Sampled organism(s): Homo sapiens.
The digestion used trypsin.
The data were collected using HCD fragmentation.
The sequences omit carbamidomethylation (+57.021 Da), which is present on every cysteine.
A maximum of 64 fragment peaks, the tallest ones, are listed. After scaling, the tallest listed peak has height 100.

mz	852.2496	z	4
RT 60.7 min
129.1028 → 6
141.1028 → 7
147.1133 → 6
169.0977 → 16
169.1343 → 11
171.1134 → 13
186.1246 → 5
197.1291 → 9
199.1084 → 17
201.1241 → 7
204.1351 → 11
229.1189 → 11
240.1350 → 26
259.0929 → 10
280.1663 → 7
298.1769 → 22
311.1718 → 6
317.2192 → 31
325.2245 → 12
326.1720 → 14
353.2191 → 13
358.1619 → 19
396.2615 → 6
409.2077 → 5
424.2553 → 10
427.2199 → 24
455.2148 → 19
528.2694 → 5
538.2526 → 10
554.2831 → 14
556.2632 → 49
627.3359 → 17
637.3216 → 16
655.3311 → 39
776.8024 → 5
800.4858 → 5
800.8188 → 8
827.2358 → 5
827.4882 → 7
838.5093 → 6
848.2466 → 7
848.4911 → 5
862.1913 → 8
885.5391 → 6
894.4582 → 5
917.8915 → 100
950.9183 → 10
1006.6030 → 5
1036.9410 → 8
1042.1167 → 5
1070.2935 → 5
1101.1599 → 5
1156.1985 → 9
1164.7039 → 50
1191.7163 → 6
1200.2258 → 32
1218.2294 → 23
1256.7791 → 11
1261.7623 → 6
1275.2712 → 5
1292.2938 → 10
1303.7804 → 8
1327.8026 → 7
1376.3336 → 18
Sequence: TPVEEVPAAIAPFQGRVLIGVGKLLRVYDLGK
Match confidence: strong, 90%
Modifications: none
Elemental formula: C158H261N41O42
Source protein: Splicing factor 3B subunit 3 (SF3B3, Q15393)
Position in protein: 943-974
Residues the ladder does not order: T1-P2, P12-V21, G22-D29
Assigned peaks: 147.1133: y1, 204.1351: y2, 317.2192: y3, 1261.7623: y11, 1164.7039: y21++, 776.8024: y21+++, 1200.2258: y22++, 800.4858: y22+++, 1256.7791: y23++, 1292.2938: y24++, 1327.8026: y25++, 885.5391: y25+++, 1376.3336: y26++, 917.8915: y26+++, 950.9183: y27+++, 1036.9410: y29+++, 199.1084: b2, 298.1769: b3, 427.2199: b4, 556.2632: b5, 655.3311: b6, 894.4582: b9, 129.1028: y1-H2O, 186.1246: y2-H2O, 1156.1985: y21-NH3++, 1191.7163: y22-NH3++, 280.1663: b3-H2O, 409.2077: b4-H2O, 538.2526: b5-H2O, 637.3216: b6-H2O, 171.1134: a2, 528.2694: a5, 627.3359: a6, 141.1028: int(PA-CO), 169.0977: int(PA), 169.1343: int(PV-CO), 197.1291: int(PV), 201.1241: int(VE-CO), 229.1189: int(VE), 240.1350: int(PAA), 259.0929: int(EE), 326.1720: int(PVE), 353.2191: int(PAAI), 358.1619: int(VEE), 424.2553: int(PAAIA), 455.2148: int(PVEE), 554.2831: int(PVEEV), 800.8188: y22+++ isotope